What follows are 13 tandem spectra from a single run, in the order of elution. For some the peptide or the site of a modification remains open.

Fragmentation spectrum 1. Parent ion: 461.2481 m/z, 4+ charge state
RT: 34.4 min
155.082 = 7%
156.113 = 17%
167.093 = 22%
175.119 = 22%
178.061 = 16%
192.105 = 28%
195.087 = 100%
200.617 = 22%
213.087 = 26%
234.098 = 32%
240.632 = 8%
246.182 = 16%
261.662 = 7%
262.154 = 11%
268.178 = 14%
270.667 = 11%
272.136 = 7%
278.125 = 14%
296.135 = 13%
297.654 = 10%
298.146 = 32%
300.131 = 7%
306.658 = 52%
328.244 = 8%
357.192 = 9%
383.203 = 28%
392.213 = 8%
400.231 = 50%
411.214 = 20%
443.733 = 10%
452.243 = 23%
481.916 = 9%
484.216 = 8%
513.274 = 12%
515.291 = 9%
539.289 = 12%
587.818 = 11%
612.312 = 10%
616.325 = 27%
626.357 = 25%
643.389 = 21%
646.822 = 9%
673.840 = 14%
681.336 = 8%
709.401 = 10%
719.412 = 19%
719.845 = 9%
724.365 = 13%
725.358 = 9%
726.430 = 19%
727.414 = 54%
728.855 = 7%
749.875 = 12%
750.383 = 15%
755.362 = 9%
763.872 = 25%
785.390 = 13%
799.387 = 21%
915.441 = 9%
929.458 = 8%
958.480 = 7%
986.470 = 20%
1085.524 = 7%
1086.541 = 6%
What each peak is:
* 246.182 = y2 +VK
* 719.412 = y7
* 539.289 = y10^2 +VQM
* 587.818 = y11^2 +P
* 616.325 = y12^2 +G
* 400.231 = b3 +KRD
* 200.617 = b3^2
* 383.203 = b7^2
* 268.178 = b2-NH3
* 192.105 = b3-NH3^2
* 240.632 = b4-NH3^2
* 297.654 = b5-NH3^2
ID: KRDPNGPVQMPAYAAVK, 0.40; AARPRRFGDEERPQR as its M+1 isotope, 0.10

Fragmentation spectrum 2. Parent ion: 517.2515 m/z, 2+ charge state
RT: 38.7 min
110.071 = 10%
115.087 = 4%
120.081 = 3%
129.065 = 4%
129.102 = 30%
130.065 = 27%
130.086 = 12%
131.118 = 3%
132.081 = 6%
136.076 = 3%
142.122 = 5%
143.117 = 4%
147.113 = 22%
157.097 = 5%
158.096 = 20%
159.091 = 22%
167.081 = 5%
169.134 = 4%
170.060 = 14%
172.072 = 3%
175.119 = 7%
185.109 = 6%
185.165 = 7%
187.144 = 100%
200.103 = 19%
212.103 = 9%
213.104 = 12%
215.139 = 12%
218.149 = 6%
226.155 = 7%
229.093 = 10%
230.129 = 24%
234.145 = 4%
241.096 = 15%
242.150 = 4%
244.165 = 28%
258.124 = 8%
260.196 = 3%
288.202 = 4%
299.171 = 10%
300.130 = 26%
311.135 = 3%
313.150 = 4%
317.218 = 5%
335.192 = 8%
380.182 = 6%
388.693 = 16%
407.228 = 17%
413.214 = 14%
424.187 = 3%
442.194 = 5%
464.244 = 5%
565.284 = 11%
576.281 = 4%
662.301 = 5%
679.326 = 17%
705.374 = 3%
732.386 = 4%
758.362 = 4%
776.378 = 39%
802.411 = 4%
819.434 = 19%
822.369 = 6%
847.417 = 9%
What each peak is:
* 147.113 = y1 +K
* 234.145 = y2 +S
* 335.192 = y3 +T
* 565.284 = y5 +TE
* 679.326 = y6 +N
* 776.378 = y7 +P
* 388.693 = y7^2
* 847.417 = y8 +A
* 258.124 = b2 +WA
* 129.102 = y1-H2O
* 130.086 = y1-NH3
* 662.301 = y6-NH3
* 758.362 = y7-H2O
* 380.182 = y7-NH3^2
* 230.129 = a2
* 313.150 = internal PNT
* 442.194 = internal PNTE
* 159.091 = immonium W
ID: WAPNTETSK, 0.99
Bond coverage: 7 of 8
Source protein: Fumarate hydratase class I (fumA, Q1LL24)
Order not fixed by the main ion series: T5-E6

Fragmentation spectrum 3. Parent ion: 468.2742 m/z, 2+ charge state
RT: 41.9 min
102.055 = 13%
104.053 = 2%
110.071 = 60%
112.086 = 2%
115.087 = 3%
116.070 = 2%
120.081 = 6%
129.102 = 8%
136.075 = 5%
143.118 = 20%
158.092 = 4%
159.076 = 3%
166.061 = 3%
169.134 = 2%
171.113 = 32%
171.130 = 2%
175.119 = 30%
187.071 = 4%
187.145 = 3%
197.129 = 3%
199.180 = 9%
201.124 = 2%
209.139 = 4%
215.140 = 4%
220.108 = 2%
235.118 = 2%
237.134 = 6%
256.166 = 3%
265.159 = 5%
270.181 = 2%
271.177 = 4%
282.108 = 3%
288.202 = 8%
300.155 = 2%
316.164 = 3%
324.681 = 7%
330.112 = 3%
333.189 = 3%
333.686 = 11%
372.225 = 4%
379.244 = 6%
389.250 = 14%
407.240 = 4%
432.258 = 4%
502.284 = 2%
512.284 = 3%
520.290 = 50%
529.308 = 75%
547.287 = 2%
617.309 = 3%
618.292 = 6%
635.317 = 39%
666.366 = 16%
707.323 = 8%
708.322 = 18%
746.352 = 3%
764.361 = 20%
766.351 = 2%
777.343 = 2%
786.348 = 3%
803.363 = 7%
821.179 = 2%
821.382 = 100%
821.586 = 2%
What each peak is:
* 175.119 = y1 +R
* 333.189 = y3 +TG
* 432.258 = y4 +V
* 529.308 = y5 +P
* 265.159 = y5^2
* 666.366 = y6 +H
* 333.686 = y6^2
* 171.113 = b2 +GL
* 270.181 = b3 +V
* 407.240 = b4 +H
* 158.092 = y1-NH3
* 316.164 = y3-NH3
* 512.284 = y5-NH3
* 324.681 = y6-H2O^2
* 143.118 = a2
* 379.244 = a4
* 159.076 = internal TG
* 169.134 = internal PV-CO
* 197.129 = internal PV
* 201.124 = internal VT
* 209.139 = internal VH-CO
* 235.118 = internal HP
* 237.134 = internal VH
* 110.071 = immonium H
* 112.086 = immonium R-NH3
ID: GLVHPVTGR, 0.99
Bond coverage: 6 of 8
Source protein: Ribosomal large subunit pseudouridine synthase D (rluD, Q1LNP0)
Order not fixed by the main ion series: G1-L2, T7-G8

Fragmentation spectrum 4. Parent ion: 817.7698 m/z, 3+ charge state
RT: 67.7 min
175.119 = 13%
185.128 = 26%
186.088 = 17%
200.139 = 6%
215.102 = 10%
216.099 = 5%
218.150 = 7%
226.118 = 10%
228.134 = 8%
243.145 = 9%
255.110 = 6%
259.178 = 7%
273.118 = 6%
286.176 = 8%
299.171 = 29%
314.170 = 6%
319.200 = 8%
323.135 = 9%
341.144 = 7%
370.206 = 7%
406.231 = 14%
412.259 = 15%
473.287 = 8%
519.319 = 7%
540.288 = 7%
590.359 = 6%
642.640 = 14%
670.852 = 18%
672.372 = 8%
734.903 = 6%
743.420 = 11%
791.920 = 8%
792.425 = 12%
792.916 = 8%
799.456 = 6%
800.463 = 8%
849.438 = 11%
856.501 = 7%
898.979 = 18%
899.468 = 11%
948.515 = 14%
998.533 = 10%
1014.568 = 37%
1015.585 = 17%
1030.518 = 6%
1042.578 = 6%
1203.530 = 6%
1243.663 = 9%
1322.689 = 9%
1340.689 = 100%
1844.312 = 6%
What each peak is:
* 175.119 = y1 +R
* 473.287 = y4 +AVQ
* 672.372 = y6 +AQ
* 743.420 = y7 +A
* 856.501 = y8 +I
* 1014.568 = y10 +GT
* 1243.663 = y13 +GGN(+0.98)
* 1340.689 = y14 +P
* 670.852 = y14^2
* 734.903 = y15^2 +K
* 791.920 = y16^2 +N
* 849.438 = y17^2 +D
* 898.979 = y18^2 +V
* 948.515 = y19^2 +V
* 185.128 = b2 +AL
* 370.206 = b4 +GQ
* 1322.689 = b14
* 186.088 = internal GQ
* 200.139 = internal VQ-CO
* 215.102 = internal VD
* 216.099 = internal QS
* 228.134 = internal VQ
* 243.145 = internal NK
* 255.110 = internal GQS-H2O
* 273.118 = internal GQS
* 286.176 = internal SVV
* 299.171 = internal LGQ
* 314.170 = internal VVD
* 792.425 = y16^2 iso1
ID: ALGQSVVVDNKPGGN(+0.98)GTIAAQAVQR, 0.95
Bond coverage: 16 of 24
Source protein: Extra-cytoplasmic Solute Receptor (bug, Q1LLH4)
Order not fixed by the main ion series: A1-L2, G3-Q4, S5-V6, G16-T17, A20-Q21, A22-Q24

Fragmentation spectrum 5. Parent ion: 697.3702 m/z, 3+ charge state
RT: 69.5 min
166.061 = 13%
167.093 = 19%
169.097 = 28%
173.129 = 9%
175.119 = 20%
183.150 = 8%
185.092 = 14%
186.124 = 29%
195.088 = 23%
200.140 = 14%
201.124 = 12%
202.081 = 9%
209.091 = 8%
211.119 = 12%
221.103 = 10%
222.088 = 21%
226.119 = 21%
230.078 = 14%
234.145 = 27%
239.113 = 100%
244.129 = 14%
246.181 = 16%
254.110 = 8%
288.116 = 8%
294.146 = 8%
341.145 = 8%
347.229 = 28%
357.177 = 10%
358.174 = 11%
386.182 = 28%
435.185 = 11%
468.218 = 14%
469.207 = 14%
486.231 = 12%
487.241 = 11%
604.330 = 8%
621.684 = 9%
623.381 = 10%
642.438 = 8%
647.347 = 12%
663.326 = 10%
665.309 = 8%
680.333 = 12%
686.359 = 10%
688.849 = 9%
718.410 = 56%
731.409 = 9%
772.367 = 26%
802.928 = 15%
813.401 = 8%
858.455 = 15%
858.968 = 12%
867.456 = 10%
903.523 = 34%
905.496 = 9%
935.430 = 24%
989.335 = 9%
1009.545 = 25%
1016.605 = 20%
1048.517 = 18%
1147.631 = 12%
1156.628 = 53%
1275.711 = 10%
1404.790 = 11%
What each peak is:
* 246.181 = y2 +VK
* 347.229 = y3 +T
* 718.410 = y7
* 903.523 = y8 +K(+57.02)
* 1016.605 = y9 +L
* 1147.631 = y10 +M
* 1275.711 = y11 +Q
* 802.928 = y14^2 +TVE
* 230.078 = b2 +ND
* 358.174 = b3 +K
* 486.231 = b4 +Q
* 294.146 = b5^2 +T
* 686.359 = b6 +V
* 858.455 = y15-NH3^2
* 341.145 = b3-NH3
* 468.218 = b4-H2O
* 469.207 = b4-NH3
* 813.401 = b14-NH3^2
* 202.081 = a2
* 357.177 = internal VEQ
ID: NDKQTVEQMLK(+57.02)GVNTTVK, 0.75

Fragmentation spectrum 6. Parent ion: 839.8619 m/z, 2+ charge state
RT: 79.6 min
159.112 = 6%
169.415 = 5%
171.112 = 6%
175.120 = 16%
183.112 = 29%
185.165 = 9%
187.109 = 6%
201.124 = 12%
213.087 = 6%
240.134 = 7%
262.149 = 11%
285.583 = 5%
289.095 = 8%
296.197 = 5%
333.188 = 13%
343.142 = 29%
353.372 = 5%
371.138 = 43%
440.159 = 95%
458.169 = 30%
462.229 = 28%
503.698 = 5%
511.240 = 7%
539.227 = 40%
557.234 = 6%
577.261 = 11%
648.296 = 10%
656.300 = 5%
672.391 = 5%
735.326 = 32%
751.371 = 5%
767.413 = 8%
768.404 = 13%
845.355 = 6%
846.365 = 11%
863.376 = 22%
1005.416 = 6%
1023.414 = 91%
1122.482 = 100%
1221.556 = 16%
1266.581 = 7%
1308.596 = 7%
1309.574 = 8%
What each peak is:
* 175.120 = y1 +R
* 262.149 = y2 +S
* 333.188 = y3 +A
* 462.229 = y4 +E
* 577.261 = y5 +D
* 648.296 = y6 +A
* 735.326 = y7 +S
* 863.376 = y8 +Q
* 1023.414 = y9 +C(+57.02)
* 1122.482 = y10 +V
* 1221.556 = y11 +V
* 1308.596 = y12 +S
* 371.138 = b4
* 458.169 = b5 +S
* 557.234 = b6 +V
* 656.300 = b7 +V
* 846.365 = y8-NH3
* 1005.416 = y9-H2O
* 503.698 = y9-NH3^2
* 440.159 = b5-H2O
* 539.227 = b6-H2O
* 343.142 = a4
* 159.112 = internal SV-CO
* 171.112 = internal GL
* 183.112 = internal LS-H2O
* 187.109 = internal SV
* 201.124 = internal LS
* 289.095 = internal C(+57.02)Q
ID: C(+39.99)GGLSVVC(+57.02)QSADEASR, 0.70

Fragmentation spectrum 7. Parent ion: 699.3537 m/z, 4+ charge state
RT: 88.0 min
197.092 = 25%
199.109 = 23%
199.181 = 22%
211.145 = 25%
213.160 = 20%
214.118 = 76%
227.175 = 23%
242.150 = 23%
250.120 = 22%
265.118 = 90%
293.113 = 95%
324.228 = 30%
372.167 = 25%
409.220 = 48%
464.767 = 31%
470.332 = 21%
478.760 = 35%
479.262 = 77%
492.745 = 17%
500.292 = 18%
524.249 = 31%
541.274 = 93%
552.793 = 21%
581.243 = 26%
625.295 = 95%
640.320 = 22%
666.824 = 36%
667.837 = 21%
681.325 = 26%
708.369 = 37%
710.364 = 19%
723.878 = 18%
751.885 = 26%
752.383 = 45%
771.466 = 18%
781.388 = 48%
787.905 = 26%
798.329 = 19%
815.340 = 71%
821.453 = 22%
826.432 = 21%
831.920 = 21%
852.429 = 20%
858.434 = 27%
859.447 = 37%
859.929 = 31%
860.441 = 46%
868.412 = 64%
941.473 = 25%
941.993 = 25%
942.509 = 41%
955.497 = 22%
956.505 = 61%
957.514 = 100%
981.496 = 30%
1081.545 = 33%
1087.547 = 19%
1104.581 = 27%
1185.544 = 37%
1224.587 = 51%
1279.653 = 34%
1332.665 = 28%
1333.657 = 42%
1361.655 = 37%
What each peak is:
* 409.220 = y3 +AYR
* 524.249 = y4 +D
* 625.295 = y5 +T
* 781.388 = y7 +GV
* 868.412 = y8 +S
* 981.496 = y9 +L
* 1224.587 = y12 +GN(+0.98)A
* 1361.655 = y13 +H
* 681.325 = y13^2
* 941.993 = y18^2
* 372.167 = b3 +YAH
* 815.340 = b8
* 667.837 = b13^2
* 798.329 = b8-NH3
* 708.369 = b14-H2O^2
* 955.497 = b19-NH3^2
* 324.228 = internal PII
ID: YAHQGGSNPPIIVVHGN(+0.98)ALSGVTDAYR, 0.85
Bond coverage: 12 of 26
Source protein: GTPase Der (der, Q1LLJ5)
Order not fixed by the main ion series: Y1-H3, Q4-N8, P10-V13, G16-A18, G21-V22, A25-R27

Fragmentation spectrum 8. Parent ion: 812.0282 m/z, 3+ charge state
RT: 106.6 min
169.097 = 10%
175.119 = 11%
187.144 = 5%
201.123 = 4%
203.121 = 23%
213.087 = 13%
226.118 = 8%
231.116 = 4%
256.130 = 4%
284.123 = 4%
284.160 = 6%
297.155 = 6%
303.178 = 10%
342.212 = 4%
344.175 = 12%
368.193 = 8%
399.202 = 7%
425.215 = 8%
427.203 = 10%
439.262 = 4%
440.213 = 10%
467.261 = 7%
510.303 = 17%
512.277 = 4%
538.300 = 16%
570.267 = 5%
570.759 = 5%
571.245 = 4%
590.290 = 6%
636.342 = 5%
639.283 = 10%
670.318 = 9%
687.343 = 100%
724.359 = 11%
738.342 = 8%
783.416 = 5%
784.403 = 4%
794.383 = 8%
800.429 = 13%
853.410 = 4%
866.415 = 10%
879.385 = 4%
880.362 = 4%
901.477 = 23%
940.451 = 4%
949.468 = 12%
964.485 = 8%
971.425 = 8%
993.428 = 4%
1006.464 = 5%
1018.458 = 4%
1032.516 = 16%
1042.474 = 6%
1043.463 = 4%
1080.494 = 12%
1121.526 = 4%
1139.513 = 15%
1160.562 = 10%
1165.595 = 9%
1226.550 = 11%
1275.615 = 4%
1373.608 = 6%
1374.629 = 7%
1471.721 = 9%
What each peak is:
* 399.202 = y3 +HDK
* 512.277 = y4 +L
* 724.359 = y6 +PD
* 971.425 = y8 +SC(+57.02)
* 1042.474 = y9 +A
* 1139.513 = y10 +P
* 570.267 = y10^2
* 1226.550 = y11 +S
* 1373.608 = y12 +F
* 794.383 = y14^2 +TL
* 231.116 = b2 +VM
* 1121.526 = y10-H2O
* 1043.463 = b9-H2O
* 1374.629 = b12-H2O
* 203.121 = a2
* 256.130 = internal SPA
ID: VMEN(+0.98)GEWTLFSPASC(+57.02)PDLHDK, 0.90
Bond coverage: 10 of 20
Source protein: Ribonucleoside-diphosphate reductase (nrdA, Q1LIR6)
Order not fixed by the main ion series: V1-M2, E3-W7, T8-L9, S14-C15, P16-D17, H19-K21

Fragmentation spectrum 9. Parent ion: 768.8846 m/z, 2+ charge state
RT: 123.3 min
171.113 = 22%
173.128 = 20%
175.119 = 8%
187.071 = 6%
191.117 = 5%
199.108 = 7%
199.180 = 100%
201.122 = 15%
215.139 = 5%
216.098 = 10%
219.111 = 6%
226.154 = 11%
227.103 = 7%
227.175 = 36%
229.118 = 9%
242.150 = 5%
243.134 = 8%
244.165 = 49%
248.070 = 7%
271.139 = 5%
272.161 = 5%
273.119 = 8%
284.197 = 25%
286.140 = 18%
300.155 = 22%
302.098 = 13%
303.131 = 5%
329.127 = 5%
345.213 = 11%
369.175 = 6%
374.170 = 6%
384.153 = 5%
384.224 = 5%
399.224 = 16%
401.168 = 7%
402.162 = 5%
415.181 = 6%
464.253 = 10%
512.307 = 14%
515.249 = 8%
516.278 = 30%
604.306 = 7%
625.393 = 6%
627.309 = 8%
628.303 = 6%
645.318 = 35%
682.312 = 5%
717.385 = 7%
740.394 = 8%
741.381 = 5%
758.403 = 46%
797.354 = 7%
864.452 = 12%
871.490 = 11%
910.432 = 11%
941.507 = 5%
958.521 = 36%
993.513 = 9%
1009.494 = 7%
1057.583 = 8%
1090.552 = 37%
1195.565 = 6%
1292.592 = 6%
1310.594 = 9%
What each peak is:
* 175.119 = y1 +R
* 604.306 = y5
* 717.385 = y6 +L
* 864.452 = y7 +F
* 1090.552 = y9 +PE
* 171.113 = b2 +LG
* 300.155 = b3 +E
* 272.161 = a3
ID: LGEFPEFLTEAQR, 0.90
Bond coverage: 7 of 12
Source protein: Isocitrate dehydrogenase [NADP] (icdA, Q1LGX5)
Order not fixed by the main ion series: L1-G2, P5-E6, T9-Q12

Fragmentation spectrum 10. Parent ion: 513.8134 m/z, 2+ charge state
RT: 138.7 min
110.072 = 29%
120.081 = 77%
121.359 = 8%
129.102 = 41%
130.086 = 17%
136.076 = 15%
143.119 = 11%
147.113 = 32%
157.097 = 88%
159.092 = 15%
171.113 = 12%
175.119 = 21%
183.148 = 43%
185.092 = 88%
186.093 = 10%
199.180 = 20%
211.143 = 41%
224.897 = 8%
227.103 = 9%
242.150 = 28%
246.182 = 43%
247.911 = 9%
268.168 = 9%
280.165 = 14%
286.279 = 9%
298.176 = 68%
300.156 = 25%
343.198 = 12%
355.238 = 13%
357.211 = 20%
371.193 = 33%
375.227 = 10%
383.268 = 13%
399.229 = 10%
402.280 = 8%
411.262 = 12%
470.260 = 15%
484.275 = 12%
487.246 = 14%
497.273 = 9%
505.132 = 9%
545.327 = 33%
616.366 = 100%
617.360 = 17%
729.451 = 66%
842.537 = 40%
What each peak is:
* 147.113 = y1 +K
* 246.182 = y2 +V
* 375.227 = y3 +E
* 545.327 = y5 +GI
* 616.366 = y6 +A
* 729.451 = y7 +I
* 842.537 = y8 +L
* 185.092 = b2 +SP
* 298.176 = b3 +L
* 411.262 = b4 +I
* 129.102 = y1-H2O
* 130.086 = y1-NH3
* 357.211 = y3-H2O
* 280.165 = b3-H2O
* 157.097 = a2
* 383.268 = a4
* 143.119 = internal GI-CO
* 171.113 = internal GI
* 183.148 = internal PL-CO
* 211.143 = internal PL
* 242.150 = internal IAG
* 300.156 = internal GIE
* 371.193 = internal AGIE
* 186.093 = b2 iso1
ID: SPLIAGIEVK, 0.99
Bond coverage: 7 of 9
Source protein: Large ribosomal subunit protein bL19 (rplS, Q1LQD9)
Order not fixed by the main ion series: S1-P2, G6-I7

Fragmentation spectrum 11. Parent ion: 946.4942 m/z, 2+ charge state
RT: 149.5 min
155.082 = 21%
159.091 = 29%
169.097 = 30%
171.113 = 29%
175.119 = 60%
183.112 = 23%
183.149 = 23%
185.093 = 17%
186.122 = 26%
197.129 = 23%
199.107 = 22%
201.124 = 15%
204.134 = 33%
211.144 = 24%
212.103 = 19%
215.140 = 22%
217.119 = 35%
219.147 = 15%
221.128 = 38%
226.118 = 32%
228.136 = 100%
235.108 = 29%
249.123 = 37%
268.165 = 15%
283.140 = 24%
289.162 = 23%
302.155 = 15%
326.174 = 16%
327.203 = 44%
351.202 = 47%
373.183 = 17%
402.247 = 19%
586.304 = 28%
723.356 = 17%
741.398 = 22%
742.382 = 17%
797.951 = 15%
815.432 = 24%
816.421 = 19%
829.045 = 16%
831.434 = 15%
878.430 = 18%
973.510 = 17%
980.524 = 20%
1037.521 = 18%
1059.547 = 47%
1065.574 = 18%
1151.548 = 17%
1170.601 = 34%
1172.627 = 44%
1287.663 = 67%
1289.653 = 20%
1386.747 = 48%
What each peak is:
* 175.119 = y1 +R
* 289.162 = y3 +GG
* 402.247 = y4 +I
* 815.432 = y8
* 1059.547 = y10 +LM
* 1172.627 = y11 +L
* 1287.663 = y12 +D
* 1386.747 = y13 +V
* 249.123 = b2 +TF
* 302.155 = b3-H2O
* 586.304 = b6-H2O
* 221.128 = a2
* 228.136 = internal IGG
* 327.203 = internal NVI
ID: TFANAVDLLMEANVIGGR as its M+1 isotope, 0.99
Bond coverage: 9 of 17
Source protein: Argininosuccinate synthase (argG, Q1LAP1)
Order not fixed by the main ion series: T1-F2, A3-A5, L9-M10, E11-V14

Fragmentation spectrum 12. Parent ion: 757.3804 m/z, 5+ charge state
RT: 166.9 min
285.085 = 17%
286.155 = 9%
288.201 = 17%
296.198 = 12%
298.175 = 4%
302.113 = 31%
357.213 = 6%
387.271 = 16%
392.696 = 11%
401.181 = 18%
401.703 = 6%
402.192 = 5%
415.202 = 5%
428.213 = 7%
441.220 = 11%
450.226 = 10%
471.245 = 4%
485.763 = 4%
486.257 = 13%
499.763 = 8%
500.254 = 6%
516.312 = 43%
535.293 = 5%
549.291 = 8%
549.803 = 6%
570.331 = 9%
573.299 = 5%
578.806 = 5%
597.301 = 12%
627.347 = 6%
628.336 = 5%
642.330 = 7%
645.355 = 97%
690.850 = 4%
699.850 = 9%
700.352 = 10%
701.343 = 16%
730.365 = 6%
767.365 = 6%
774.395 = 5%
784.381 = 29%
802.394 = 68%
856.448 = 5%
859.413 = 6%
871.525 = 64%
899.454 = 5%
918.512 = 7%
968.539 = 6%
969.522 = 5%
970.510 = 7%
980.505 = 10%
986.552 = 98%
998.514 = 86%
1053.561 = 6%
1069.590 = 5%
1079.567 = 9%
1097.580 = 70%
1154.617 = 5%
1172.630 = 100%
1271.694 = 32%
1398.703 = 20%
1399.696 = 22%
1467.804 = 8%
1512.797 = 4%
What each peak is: no ion series assigned
ID: unidentified

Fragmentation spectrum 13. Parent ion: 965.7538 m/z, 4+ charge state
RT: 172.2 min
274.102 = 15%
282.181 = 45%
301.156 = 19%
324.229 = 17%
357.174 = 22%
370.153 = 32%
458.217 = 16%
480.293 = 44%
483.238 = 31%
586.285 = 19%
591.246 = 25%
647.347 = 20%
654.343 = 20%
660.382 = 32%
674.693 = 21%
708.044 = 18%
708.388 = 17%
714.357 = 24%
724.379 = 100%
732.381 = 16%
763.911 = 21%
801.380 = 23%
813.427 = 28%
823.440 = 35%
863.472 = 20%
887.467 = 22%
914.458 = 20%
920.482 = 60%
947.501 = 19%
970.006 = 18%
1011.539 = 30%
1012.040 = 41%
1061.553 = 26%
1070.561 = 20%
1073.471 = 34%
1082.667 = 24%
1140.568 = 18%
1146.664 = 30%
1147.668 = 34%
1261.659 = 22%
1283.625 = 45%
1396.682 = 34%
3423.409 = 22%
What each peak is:
* 480.293 = y4
* 724.379 = y6 +PM(+15.99)
* 823.440 = y7 +V
* 1146.664 = y10 +PLL
* 647.347 = y17^3
* 370.153 = b3 +MTH
* 483.238 = b4 +I
* 1073.471 = b10
* 1283.625 = b12 +PI
* 1396.682 = b13 +L
* 660.382 = y6-CH4SO
* 1082.667 = y10-CH4SO
* 274.102 = internal SGE
* 282.181 = internal API
* 324.229 = internal PIL
* 1147.668 = y10 iso1
ID: MTHIPYN(+0.98)GSAPILPALVSGEISMAFDPLLVPM(+15.99)PHVK, 0.75

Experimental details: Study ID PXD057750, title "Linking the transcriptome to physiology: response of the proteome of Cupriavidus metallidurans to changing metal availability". The sample comes from Cupriavidus metallidurans CH34. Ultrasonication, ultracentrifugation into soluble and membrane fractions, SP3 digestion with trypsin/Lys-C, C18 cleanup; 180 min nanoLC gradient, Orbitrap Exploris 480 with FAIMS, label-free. Sample conditions: medium: Tris-buffered mineral salt medium with sodium gluconate. The peptides result from digestion with trypsin. Mass spectrometer: Orbitrap Exploris 480. Fragmentation method: HCD.